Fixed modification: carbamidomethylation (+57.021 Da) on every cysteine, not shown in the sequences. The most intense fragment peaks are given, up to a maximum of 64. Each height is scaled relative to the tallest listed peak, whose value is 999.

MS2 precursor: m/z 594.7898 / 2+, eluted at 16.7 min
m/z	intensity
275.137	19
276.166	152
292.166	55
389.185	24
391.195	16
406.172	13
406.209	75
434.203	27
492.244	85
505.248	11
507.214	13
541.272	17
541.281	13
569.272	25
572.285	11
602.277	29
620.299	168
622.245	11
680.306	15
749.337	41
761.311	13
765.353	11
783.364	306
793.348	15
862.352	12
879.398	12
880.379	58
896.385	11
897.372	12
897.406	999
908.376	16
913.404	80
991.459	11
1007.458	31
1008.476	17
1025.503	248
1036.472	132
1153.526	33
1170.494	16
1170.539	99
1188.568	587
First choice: YKNYQTDTR - 0.99
Chemical formula: C51H77N15O18; Calculated monoisotopic mass: 1187.5571 Da; Precursor mass error: +6.7 ppm; Bond coverage: 7 of 8; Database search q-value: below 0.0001; Source protein: SusC/RagA family TonB-linked outer membrane protein (D1632_16910, A0A3M7L7P7); Location: 423-431; Species: Chryseobacterium nematophagum; Measured neutral mass: 1187.565 Da
Fragment ions:
897.406	y7
1188.568	precursor
783.364	y6
1025.503	y8
620.299	y5
276.166	y2
492.244	y4
913.404	b7
406.209	b3
880.379	y7-NH3
292.166	b2
569.272	b4
389.185	b3-NH3
275.137	b2-NH3
1008.476	y8-NH3
391.195	y3
680.306	b5-NH3
406.172	internal-NYQ
879.398	y7-H2O
765.353	y6-H2O
896.385	b7-NH3

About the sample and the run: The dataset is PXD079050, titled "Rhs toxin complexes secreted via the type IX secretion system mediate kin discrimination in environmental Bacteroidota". The sample under study is from Chryseobacterium nematophagum. The sample: material: culture supernatant (secreted proteins); genotype: wild type; time: overnight culture; extract: TCA precipitation. The digest was prepared with trypsin. The measurements were made on timsTOF HT.